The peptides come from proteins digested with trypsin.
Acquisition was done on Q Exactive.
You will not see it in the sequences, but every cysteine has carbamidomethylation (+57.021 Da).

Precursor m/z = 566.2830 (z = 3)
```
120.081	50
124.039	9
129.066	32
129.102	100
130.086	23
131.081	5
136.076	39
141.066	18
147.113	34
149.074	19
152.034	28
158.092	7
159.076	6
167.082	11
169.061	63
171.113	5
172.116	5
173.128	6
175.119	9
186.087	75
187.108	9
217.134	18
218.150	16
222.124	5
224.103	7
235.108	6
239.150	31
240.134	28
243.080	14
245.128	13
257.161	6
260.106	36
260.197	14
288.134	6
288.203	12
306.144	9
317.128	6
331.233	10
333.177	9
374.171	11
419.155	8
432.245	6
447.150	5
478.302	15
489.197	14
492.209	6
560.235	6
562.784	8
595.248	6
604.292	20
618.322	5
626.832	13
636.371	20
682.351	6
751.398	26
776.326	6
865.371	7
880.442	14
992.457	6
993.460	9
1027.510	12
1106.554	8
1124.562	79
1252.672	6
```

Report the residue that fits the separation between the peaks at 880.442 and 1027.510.
The distance between the peaks is 147.068, which fits the residue mass of phenylalanine (F), 147.068.

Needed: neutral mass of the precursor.
The expression (m/z − 1.00728) × 3 evaluates to 1695.827 Da.

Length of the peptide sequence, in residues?
Residue count: 15.

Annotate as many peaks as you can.
147.113 -> y1 +K; 260.197 -> y2 +L; 331.233 -> y3 +A; 478.302 -> y4 +F; 636.371 -> y6 +AS; 751.398 -> y7 +D; 880.442 -> y8 +E; 1027.510 -> y9 +F; 1124.562 -> y10 +P; 562.784 -> y10^2; 626.832 -> y11^2 +K; 186.087 -> b2 +GQ; 317.128 -> b3 +M; 129.102 -> y1-H2O; 130.086 -> y1-NH3; 1106.554 -> y10-H2O; 618.322 -> y11-NH3^2; 682.351 -> y12-NH3^2; 169.061 -> b2-NH3; 158.092 -> a2; 131.081 -> int. AS-CO; 141.066 -> int. AS-H2O; 159.076 -> int. AS; 217.134 -> int. PF-CO; 235.108 -> int. SF; 245.128 -> int. PF; 257.161 -> int. QK; 260.106 -> int. QM; 288.134 -> int. ASF-H2O; 306.144 -> int. ASF; 374.171 -> int. PFE; 489.197 -> int. PFED; 560.235 -> int. PFEDA; 120.081 -> imm(F)

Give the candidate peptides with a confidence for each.
1. GQMQKPFEDASFALK | 99%